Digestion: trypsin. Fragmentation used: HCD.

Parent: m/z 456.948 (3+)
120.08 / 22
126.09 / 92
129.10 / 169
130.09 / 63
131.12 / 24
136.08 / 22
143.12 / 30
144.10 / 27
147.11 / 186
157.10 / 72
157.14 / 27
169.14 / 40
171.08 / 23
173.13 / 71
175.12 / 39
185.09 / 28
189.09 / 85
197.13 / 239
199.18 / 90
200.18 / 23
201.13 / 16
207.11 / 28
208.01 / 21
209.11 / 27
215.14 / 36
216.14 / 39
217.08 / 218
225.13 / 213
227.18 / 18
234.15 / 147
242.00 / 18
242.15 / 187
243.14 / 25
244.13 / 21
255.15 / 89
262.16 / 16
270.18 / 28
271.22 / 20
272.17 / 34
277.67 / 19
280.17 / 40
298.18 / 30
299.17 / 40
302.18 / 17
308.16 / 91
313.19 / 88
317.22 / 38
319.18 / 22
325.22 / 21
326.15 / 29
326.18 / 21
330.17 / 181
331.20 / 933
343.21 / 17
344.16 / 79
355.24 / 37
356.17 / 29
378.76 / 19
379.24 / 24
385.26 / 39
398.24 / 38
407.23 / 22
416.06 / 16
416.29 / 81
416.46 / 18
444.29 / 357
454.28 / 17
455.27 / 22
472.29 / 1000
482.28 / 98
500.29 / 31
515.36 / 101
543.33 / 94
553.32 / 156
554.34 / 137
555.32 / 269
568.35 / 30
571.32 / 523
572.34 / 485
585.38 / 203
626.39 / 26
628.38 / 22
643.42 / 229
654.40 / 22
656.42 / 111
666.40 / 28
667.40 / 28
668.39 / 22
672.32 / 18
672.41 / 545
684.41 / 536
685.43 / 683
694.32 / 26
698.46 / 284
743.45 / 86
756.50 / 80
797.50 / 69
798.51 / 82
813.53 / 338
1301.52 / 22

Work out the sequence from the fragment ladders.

Precursor record: m/z 456.948 | charge 3+ | neutral mass 1367.822 Da.

The y series goes from the C-terminus, and its starting value is water plus a proton (19.018):
y1 147.11: +128.09 = K
y2 234.15: +87.04 = S
y3 331.20: +97.05 = P
y4 444.29: +113.09 = L/I
y5 572.34: +128.05 = Q
y6 685.43: +113.09 = L/I
y7 798.51: +113.08 = L/I
Whole peptide (MH+) minus the last y ion: 570.32 = residues not identified by this step

Starting from a proton (1.007), the b series reads from the N-terminus:
b ion 500.29: +499.28 = residues not identified by this step
b ion 571.32: +71.03 = A
b ion 684.41: +113.09 = L/I
b ion 797.50: +113.09 = L/I

The steps fix <499.28>ALLQLPSK, where a mass stands for residues that they leave open. I and L are not distinguished.

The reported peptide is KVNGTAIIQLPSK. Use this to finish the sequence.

KVNGT accounts for the 499.28 gap (calc. 499.275).
Calculated mass 1367.814 Da; observed 1367.822 Da.

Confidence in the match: confident
Ion assignments: 147.11 -> y1+ | 234.15 -> y2+ | 331.20 -> y3+ | 444.29 -> y4+ | 572.34 -> y5+ | 685.43 -> y6+ | 343.21 -> y6++ | 798.51 -> y7+ | 500.29 -> b5+ | 571.32 -> b6+ | 684.41 -> b7+ | 797.50 -> b8+ | 568.35 -> b11++ | 129.10 -> y1-H2O+ | 130.09 -> y1-NH3+ | 216.14 -> y2-H2O+ | 313.19 -> y3-H2O+ | 157.10 -> y3-H2O++ | 554.34 -> y5-H2O+ | 555.32 -> y5-NH3+ | 277.67 -> y5-H2O++ | 482.28 -> b5-H2O+ | 553.32 -> b6-H2O+ | 666.40 -> b7-H2O+ | 454.28 -> b9-H2O++ | 200.18 -> a2+ | 472.29 -> a5+ | 543.33 -> a6+ | 656.42 -> a7+ | 185.09 -> internal PS | 199.18 -> internal II-CO | 227.18 -> internal II | 242.15 -> internal IQ | 280.17 -> internal LPS-H2O | 298.18 -> internal LPS | 344.16 -> internal NGTA | 355.24 -> internal IIQ